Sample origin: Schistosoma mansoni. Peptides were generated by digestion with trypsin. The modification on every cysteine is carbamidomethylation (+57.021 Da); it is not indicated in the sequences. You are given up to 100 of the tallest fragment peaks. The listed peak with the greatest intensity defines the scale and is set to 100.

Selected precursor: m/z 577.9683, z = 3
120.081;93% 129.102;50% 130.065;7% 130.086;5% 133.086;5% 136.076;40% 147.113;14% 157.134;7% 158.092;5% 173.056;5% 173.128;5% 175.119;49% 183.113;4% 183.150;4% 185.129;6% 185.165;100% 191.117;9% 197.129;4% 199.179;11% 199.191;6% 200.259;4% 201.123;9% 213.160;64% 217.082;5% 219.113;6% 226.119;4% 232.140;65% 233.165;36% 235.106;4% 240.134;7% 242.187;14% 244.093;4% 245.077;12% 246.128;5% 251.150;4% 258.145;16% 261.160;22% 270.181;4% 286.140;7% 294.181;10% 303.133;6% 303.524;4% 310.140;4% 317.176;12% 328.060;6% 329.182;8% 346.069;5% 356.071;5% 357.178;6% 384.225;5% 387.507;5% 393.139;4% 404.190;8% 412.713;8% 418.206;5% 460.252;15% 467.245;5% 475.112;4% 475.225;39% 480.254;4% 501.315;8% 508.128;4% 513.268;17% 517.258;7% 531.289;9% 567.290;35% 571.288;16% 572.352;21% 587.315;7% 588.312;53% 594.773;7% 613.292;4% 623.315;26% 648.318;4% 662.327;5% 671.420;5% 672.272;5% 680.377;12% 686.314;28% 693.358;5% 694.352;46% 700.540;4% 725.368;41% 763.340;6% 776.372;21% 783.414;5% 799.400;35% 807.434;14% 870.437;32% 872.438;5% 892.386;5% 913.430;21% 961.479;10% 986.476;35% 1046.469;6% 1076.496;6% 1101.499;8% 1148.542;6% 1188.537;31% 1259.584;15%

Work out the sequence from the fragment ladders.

For precursor m/z 577.9683 and charge 3+: neutral mass 1730.883 Da.

y ions in order from the C-terminus, measured from water plus a proton (19.018):
y1 175.119: +156.101 = R
y2 232.140: +57.021 = G
y4 404.190: +172.050 = possibly D + G (order not shown)
y5 475.225: +71.035 = A
y6 588.312: +113.087 = L/I
y7 725.368: +137.056 = H
y8 872.438: +147.070 = F
y ion 986.476: +114.038 = a mass that would fit N, or G + G
y ion 1101.499: +115.023 = D
y ion 1188.537: +87.038 = S
y ion 1259.584: +71.047 = A
From the final y ion to the whole peptide (MH+): 472.31 = a stretch that the mass alone does not identify

What the steps support is <gap 472.31>ASD<gap 114.038>FHLA<gap 172.050>GR; they leave the rest open. Leu and Ile weigh the same, so both are written L.

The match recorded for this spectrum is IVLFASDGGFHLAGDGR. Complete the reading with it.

472.31: IVLF, 472.305 by calculation
114.038: GG, 114.043 by calculation
172.050: GD, 172.048 by calculation
Its calculated mass is 1730.874 Da, and the precursor gives 1730.883.

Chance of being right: 0.99
Ion assignments: 120.08 (imm(F)); 157.13 (int(LA-CO)); 158.09 (y1-NH3); 173.06 (int(DG)); 175.12 (y1); 185.13 (int(LA)); 185.17 (a2); 191.12 (int(FA-CO)); 213.16 (b2); 219.11 (int(FA)); 232.14 (y2); 233.17 (int(LF-CO)); 244.09 (int(AGD)); 251.15 (int(HL)); 261.16 (int(LF)); 357.18 (int(LAGD)); 404.19 (y4); 475.23 (y5); 571.29 (y6-NH3); 588.31 (y6); 594.77 (y12^2+); 693.36 (b14^2+); 725.37 (y7); 872.44 (y8); 986.48 (y10); 1101.50 (y11); 1188.54 (y12); 1259.58 (y13)